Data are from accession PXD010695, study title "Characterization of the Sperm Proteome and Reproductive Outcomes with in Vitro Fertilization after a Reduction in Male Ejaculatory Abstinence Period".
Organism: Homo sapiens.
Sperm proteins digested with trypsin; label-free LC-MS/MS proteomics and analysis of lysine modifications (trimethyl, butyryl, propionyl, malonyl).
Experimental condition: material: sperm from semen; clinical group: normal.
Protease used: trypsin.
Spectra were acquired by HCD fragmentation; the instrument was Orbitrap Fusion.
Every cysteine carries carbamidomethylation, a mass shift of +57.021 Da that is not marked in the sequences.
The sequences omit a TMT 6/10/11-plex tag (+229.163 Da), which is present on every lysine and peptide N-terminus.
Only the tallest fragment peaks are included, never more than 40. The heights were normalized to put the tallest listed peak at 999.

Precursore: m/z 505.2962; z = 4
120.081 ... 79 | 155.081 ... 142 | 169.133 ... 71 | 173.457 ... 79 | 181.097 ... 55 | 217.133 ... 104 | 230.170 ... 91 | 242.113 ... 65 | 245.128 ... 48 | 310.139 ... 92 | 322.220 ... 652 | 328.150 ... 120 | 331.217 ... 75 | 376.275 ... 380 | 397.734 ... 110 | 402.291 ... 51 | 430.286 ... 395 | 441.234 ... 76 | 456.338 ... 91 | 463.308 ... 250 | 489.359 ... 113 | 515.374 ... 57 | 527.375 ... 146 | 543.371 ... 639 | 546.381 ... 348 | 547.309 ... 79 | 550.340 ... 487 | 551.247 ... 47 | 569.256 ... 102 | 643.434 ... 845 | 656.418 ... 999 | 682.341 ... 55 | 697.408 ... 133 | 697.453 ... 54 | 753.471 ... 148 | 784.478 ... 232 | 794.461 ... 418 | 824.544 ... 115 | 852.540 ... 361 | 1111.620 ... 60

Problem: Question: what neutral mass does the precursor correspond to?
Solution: It comes to 2017.156 Da, via (m/z − 1.00728) × 4.

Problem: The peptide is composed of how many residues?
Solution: It contains 15 residues.

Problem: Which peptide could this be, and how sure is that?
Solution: TVIPGSPTEIPFSSK (confidence 0.99)

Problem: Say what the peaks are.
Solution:
immonium F: 120.08
internal PG: 155.08
internal PF-CO: 217.13
whole tag: 230.17
internal PGS: 242.11
internal PF: 245.13
internal PTE-H2O: 310.14
internal PTE: 328.15
b1: 331.22
y1: 376.28
y5 2+: 397.73
a2: 402.29
b2: 430.29
internal PTEI: 441.23
y2: 463.31
a3: 515.37
b3: 543.37
y3: 550.34
internal PGSPTE: 569.26
y4: 697.41
b6: 784.48
y5: 794.46
b9: 1111.62

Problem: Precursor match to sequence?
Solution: By calculation the m/z is 505.2948, which means an error of +2.7 ppm.

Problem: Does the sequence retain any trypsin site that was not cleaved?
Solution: No missed cleavages.

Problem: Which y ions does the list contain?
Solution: y1, y2, y3, y4 and y5.

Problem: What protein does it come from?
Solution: Sperm acrosome-associated protein 7 (SPACA7, Q96KW9), residues 28 to 42.